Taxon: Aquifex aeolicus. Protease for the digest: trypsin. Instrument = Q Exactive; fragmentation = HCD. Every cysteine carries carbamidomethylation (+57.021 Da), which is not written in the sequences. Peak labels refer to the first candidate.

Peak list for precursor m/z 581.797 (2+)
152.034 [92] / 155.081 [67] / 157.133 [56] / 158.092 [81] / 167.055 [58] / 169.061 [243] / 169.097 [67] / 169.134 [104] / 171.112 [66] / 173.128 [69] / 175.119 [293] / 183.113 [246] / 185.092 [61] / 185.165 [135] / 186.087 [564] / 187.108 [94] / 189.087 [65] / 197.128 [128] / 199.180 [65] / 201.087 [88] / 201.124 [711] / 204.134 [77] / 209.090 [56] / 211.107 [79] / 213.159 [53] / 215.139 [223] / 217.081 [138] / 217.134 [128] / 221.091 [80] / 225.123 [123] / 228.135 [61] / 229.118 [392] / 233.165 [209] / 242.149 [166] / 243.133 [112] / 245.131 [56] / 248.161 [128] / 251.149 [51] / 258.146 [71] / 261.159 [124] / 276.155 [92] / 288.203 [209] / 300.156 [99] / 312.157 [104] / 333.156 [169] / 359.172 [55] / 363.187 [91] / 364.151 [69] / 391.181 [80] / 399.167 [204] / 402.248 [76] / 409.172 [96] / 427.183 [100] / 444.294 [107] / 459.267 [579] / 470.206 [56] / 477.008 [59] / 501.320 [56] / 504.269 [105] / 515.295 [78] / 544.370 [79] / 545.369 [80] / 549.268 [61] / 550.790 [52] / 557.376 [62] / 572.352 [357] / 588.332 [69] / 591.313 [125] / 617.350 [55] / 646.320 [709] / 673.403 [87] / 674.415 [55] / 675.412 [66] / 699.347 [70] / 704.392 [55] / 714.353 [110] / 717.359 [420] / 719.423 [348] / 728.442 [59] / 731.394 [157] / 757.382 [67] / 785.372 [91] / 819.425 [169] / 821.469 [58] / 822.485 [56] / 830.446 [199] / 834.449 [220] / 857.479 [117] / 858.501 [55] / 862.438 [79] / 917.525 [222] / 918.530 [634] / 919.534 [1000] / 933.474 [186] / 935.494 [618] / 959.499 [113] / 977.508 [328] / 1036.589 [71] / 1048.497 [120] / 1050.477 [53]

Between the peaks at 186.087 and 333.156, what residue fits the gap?
The distance between the peaks is 147.069, which fits the residue mass of phenylalanine (F), 147.068.

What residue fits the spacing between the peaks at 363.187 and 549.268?
Gap 186.081: tryptophan (W), residue mass 186.079.

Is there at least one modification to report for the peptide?
No.

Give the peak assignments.
158.092: a2
169.061: b2-17
186.087: b2
248.161: y2
333.156: b3
363.187: y3
399.167: int(PWD)
470.206: int(APWD)
549.268: y4
646.320: y5
699.347: y6-18
717.359: y6
830.446: y7
959.499: y8-18
977.508: y8

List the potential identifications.
GQFLAPWDTK
Assignment confidence: very strong, 99%
Not ruled out: none in contention